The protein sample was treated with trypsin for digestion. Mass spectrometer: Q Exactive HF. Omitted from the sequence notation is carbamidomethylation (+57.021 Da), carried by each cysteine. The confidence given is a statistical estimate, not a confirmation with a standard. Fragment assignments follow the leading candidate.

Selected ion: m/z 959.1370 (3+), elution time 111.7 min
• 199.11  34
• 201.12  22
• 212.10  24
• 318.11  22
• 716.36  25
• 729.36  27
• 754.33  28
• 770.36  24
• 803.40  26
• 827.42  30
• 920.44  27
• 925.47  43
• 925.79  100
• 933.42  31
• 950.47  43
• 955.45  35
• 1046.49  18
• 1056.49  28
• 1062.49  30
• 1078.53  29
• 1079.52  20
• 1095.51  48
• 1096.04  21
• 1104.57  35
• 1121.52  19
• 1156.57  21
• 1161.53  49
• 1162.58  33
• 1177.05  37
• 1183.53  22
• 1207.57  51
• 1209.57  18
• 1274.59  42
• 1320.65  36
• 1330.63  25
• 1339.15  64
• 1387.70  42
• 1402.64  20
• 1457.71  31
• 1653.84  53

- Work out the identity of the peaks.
  1339.15: y22++
1653.84: y14
1207.57: y10
1095.51: y18++
950.47: y8
1177.05: y19++
1320.65: y11
199.11: b2
1457.71: y12
827.42: y14++
1078.53: y9
729.36: y12++
803.40: y7
1330.63: y22-NH3++
716.36: y6
212.10: int PN

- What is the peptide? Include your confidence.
  TPPNLYMNYQPVHLEQFSPMEALR [near certain]

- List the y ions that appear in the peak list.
  y6, y7, y8, y9, y10, y11, y12, y14, y18, y19 and y22.